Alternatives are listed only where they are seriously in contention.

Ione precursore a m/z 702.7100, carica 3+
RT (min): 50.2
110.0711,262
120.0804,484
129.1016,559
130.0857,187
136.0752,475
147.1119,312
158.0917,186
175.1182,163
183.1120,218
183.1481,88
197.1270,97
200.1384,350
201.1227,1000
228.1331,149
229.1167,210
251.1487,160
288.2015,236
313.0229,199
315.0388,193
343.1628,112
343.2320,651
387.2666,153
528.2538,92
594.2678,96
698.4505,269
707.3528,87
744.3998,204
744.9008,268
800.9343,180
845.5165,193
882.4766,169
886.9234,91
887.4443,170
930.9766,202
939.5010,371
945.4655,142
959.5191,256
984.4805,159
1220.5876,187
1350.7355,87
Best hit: NLNYLHLDYNFNLKPVK isolated at M+1, 75%; else N(+0.98)LNYLHLDYNFNLKPVK, 15%
Species: Homo sapiens; Observed mass: 2105.108 Da (M+1 peak)
Annotation under the best match:
* 110.0711 = imm(H)
* 120.0804 = imm(F)
* 129.1016 = y(1)-H2O
* 130.0857 = y(1)-NH3
* 136.0752 = imm(Y)
* 147.1119 = y(1)
* 197.1270 = int PV
* 200.1384 = a(2)
* 201.1227 = int LD-CO
* 228.1331 = b(2)
* 229.1167 = int LD
* 251.1487 = int LH
* 343.2320 = y(3)
* 528.2538 = int NYLH
* 698.4505 = y(6)
* 744.3998 = y(12) 2+
* 744.9008 = y(12) 2+ M+1
* 800.9343 = y(13) 2+
* 845.5165 = y(7)
* 882.4766 = y(14) 2+
* 930.9766 = y(15)-NH3 2+
* 939.5010 = y(15) 2+
* 1350.7355 = y(11)

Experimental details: The sample analysed here came from Homo sapiens. Enzyme used for proteolysis: trypsin. Note that fragmentation was by HCD.